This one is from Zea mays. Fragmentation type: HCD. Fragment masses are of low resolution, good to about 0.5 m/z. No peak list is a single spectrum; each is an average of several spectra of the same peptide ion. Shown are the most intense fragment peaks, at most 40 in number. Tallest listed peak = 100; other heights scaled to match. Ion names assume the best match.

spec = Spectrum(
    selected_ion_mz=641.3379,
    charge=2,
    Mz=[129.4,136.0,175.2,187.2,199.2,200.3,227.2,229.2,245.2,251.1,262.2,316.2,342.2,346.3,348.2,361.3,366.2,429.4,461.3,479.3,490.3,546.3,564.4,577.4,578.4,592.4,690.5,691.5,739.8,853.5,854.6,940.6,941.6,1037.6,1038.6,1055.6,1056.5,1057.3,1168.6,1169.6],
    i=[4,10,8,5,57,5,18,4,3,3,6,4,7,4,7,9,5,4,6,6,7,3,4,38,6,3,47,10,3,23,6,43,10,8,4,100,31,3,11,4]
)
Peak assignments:
y1 +R 175.2
y2 +S 262.2
y3 +V 361.3
y4 +E 490.3
y5 +S 577.4
y6 +L 690.5
y7 +Y 853.5
y8 +S 940.6
y9 +D 1055.6
y10 +L 1168.6
b2 +LL 227.2
b3 +D 342.2
b4 +S 429.4
b5 +Y 592.4
y2-NH3 245.2
y9-H2O 1037.6
a2 199.2
a5 564.4
imm Y 136.0
y5 M+1 578.4
y6 M+1 691.5
y7 M+1 854.6
y8 M+1 941.6
y9 M+1 1056.5
y10 M+1 1169.6
Matches:
  LLDSYLSEVSR (prob. 0.99)
Mods: none
Elemental formula: C56H92N14O20
Calculated monoisotopic mass: 1280.6612 Da
Intensity explained: 88%